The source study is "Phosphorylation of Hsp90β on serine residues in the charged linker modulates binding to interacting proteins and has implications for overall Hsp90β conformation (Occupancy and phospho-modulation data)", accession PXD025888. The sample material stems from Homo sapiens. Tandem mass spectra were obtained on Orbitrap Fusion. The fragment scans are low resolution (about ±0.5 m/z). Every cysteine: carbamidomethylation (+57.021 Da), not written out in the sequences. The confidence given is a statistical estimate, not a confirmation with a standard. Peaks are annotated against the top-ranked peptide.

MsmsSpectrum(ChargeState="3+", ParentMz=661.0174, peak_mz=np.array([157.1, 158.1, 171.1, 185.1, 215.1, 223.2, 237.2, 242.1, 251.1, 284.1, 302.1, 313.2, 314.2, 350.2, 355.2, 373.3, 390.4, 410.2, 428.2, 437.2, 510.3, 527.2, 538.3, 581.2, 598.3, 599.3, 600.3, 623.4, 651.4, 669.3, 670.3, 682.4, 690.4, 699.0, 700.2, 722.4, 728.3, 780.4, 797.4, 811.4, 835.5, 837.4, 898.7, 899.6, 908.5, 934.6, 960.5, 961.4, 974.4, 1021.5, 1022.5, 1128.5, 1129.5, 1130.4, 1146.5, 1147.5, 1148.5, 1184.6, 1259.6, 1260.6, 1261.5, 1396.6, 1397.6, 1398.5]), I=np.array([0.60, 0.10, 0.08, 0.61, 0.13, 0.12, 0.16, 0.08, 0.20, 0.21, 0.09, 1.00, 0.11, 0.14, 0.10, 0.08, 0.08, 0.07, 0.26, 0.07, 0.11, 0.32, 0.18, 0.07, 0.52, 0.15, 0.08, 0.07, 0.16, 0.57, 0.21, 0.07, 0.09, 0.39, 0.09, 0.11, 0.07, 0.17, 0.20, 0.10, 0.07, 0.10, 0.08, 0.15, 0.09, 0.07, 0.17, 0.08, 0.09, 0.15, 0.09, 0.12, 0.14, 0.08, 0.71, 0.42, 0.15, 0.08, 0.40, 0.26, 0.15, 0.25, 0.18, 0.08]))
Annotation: 313.2 is y3, 428.2 is y4, 527.2 is y5, 598.3 is y6, 669.3 is y7, 797.4 is y8, 960.5 is y9, 1146.5 is y11, 1259.6 is y12, 1396.6 is y13, 699.0 is y13^2+, 934.6 is y18^2+, 623.4 is y18^3+, 373.3 is b4, 722.4 is b7, 835.5 is b8, 1021.5 is b10, 1184.6 is b11, 728.3 is b14^2+, 410.2 is y4-H2O, 510.3 is y5-NH3, 581.2 is y6-NH3, 651.4 is y7-H2O, 780.4 is y8-NH3, 1128.5 is y11-H2O, 1129.5 is y11-NH3, 355.2 is b4-H2O, 157.1 is a2, 185.1 is y1 or b2, 599.3 is y6 M+1, 670.3 is y7 M+1, 961.4 is y9 M+1, 1022.5 is b10 M+1, 1130.4 is y11-NH3 M+1, 1147.5 is y11 M+1, 1260.6 is y12 M+1, 1397.6 is y13 M+1
Best candidate: LASTLVHLGEYQAAVDGAR[Label:13C(6)15N(4)]
How sure: near certain
Could also be: none
Monoisotopic mass: 1980.0304 Da; Precursor mass error: -0.0 ppm; Explained intensity: 75%; Observed mass: 1980.030 Da; Order taken from the database: A2-T4, L5-V6, G9-E10, G17-R19